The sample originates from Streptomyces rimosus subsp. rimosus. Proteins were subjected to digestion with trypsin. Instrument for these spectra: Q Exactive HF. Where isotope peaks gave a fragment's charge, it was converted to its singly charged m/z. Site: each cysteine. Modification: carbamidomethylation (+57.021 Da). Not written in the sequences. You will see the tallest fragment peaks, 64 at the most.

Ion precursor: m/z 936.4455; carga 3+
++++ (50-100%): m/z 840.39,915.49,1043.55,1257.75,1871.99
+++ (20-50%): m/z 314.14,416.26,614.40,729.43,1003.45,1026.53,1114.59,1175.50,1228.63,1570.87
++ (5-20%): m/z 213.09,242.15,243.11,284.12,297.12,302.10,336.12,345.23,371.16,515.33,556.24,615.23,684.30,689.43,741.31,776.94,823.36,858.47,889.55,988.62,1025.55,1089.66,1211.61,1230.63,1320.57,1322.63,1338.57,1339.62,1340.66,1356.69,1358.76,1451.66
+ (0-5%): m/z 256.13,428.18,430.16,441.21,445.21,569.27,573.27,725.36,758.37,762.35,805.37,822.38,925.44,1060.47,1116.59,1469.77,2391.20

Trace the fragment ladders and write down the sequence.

The precursor, m/z 936.4455 with charge state 3+, has neutral mass 2806.315 Da.

y-ion series, C-terminus onward, starting at 19.018 (water plus a proton):
y? 345.23: +326.21 = a gap of unknown composition
y? 416.26: +71.03 = A
y? 515.33: +99.07 = V
y? 614.40: +99.07 = V
y? 729.43: +115.03 = D
y? 858.47: +129.04 = E
y? 915.49: +57.02 = G
y? 1043.55: +128.06 = Q
y? 1114.59: +71.04 = A
y? 1228.63: +114.04 = N
y? 1356.69: +128.06 = Q
y? 1469.77: +113.08 = L/I
The gap from the last y ion to the whole peptide (MH+) is 1337.55, which corresponds to a gap of unknown composition

b series from the N-terminal end, starting value H+ (1.007):
b2 213.09: +212.08 = a gap that fits D + P (order open)
b3 284.12: +71.03 = A
b4 371.16: +87.04 = S
b5 428.18: +57.02 = G
b6 556.24: +128.06 = Q
b7 684.30: +128.06 = Q
b8 741.31: +57.01 = G
b9 840.39: +99.08 = V
b10 1003.45: +163.06 = Y
b11 1060.47: +57.02 = G
b12 1175.50: +115.03 = D
b13 1338.57: +163.07 = Y
b14 1451.66: +113.09 = L/I

Result: (212.08 Da)ASGQQGVYGDYLQNAQGEDVVA(326.21 Da), incomplete where a mass is shown. Each L may be isoleucine.

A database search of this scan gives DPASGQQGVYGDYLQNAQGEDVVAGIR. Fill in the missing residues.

212.08 = DP (calculated 212.080)
326.21 = GIR (calculated 326.207)
The whole peptide comes to 2806.316 Da, against 2806.315 measured.

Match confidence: 99%
Fragment ions: {"y9": 915.49, "y10": 1043.55, "b9": 840.39, "y12": 1228.63, "y11": 1114.59, "b12": 1175.50, "y10-NH3": 1026.53, "y4": 416.26, "y7": 729.43, "y6": 614.40, "b10": 1003.45, "y13": 1356.69, "internal YGD": 336.12, "y5": 515.33, "b7": 684.30, "y10-H2O": 1025.55, "y3": 345.23, "y8": 858.47, "b13": 1338.57, "b2": 213.09, "y12-NH3": 1211.61, "b6": 556.24, "b8": 741.31, "b3": 284.12, "b4": 371.16, "b9-NH3": 823.36, "b14": 1451.66, "internal LQ": 242.15, "internal QN": 243.11, "internal GED": 302.10, "b11": 1060.47, "y14": 1469.77, "a3": 256.13, "internal PASGQ": 441.21, "b9-H2O": 822.38, "internal PASGQQ": 569.27, "b5": 428.18}